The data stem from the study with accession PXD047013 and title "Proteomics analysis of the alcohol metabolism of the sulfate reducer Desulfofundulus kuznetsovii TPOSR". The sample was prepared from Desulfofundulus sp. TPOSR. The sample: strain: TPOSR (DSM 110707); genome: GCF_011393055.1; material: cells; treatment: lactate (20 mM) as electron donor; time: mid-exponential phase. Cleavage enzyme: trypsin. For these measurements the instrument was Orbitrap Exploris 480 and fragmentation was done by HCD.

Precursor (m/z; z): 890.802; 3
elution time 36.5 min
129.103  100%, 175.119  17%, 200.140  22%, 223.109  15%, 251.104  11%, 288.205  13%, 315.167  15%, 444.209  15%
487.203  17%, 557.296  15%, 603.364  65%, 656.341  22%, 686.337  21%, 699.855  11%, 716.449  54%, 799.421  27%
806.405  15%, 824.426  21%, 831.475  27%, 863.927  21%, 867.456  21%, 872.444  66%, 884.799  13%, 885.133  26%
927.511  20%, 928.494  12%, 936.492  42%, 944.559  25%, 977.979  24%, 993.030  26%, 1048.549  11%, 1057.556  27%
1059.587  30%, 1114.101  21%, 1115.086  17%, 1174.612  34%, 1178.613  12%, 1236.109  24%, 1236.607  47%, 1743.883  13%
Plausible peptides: {"AKDELEIKPFTSHDDLDIPAFLR": "99%"}
Mods: none | Monoisotopic mass: 2669.3701 Da | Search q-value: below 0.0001 | From protein: Cell division protein FtsZ (ftsZ, A0A1M6CE60) | Order not shown by the fragments: A1-K2, P9-T11, P19-F21
Labelled peaks: 872.444 -> y15 2+ | 603.364 -> y5 | 716.449 -> y6 | 936.492 -> y16 2+ | 1174.612 -> y10 | 1059.587 -> y9 | 1057.556 -> y18 2+ | 831.475 -> y7 | 799.421 -> b7 | 993.030 -> y17 2+ | 885.133 -> parent-NH3 3+ | 944.559 -> y8 | 977.979 -> b17 2+ | 656.341 -> y11 2+ | 200.140 -> b2 | 1114.101 -> y19 2+ | 686.337 -> b6 | 863.927 -> b15 2+ | 824.426 -> y21 3+ | 927.511 -> b8 | 487.203 -> internal DELE | 175.119 -> y1 | 315.167 -> b3 | 806.405 -> b14 2+ | 444.209 -> b4 | 557.296 -> b5 | 1743.883 -> y15 | 288.205 -> y2 | 884.799 -> parent-H2O 3+ | 1178.613 -> y20 2+ | 699.855 -> y12 2+ | 1048.549 -> y18-H2O 2+